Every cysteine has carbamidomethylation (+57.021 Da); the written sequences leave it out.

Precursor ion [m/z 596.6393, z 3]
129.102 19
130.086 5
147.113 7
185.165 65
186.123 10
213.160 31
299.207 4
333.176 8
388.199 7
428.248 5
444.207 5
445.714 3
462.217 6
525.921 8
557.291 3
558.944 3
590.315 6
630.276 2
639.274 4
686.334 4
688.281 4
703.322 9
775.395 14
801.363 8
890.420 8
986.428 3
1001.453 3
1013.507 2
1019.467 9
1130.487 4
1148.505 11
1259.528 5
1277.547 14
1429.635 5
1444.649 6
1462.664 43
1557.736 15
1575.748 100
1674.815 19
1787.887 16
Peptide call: LVLGKEEEDGQKEGEK (prob. 99%)
Modifications: none
Elemental formula: C75H126N20O30
Monoisotopic mass: 1786.8949 Da
Precursor error: +0.7 ppm
Cleavages seen: 13 of 15
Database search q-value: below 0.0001
Source protein: Nicotinamide riboside kinase 1 (SMACR_06226, A0A8S8ZSS1)
Residues: 327-342
Fragment assignments: 1575.748 = y14, 185.165 = a2, 1462.664 = y13, 213.160 = b2, 129.102 = y1-H2O, 1674.815 = y15, 1557.736 = y14-H2O, 775.395 = y7, 1277.547 = y11, 1148.505 = y10, 186.123 = int. GK, 1019.467 = y9, 703.322 = y12(2+), 890.420 = y8, 333.176 = y3, 525.921 = y14(3+), 388.199 = y7(2+), 147.113 = y1, 590.315 = y5, 462.217 = y4, 1444.649 = y13-H2O, 130.086 = y1-NH3, 444.207 = y4-H2O, 1259.528 = y11-H2O, 428.248 = int. LGKE, 1130.487 = y10-H2O, 639.274 = y11(2+), 299.207 = int. LGK, 1001.453 = y9-H2O, 558.944 = y15(3+), 445.714 = y8(2+), 1013.507 = b9, 630.276 = y11-H2O(2+)

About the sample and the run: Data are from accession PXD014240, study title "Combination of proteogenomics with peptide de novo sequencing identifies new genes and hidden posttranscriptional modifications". Sample: Sordaria macrospora. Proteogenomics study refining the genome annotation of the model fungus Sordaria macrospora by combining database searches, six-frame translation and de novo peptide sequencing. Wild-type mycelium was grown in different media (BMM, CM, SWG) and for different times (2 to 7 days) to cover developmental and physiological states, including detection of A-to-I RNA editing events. Conditions of this sample: strain: R19027 (wild type); genotype: wild type; genome: PRJNA391581; material: mycelium; time: 7 days; medium: BMM liquid medium; method: trypsin digestion, pH 8. Proteolysis: trypsin.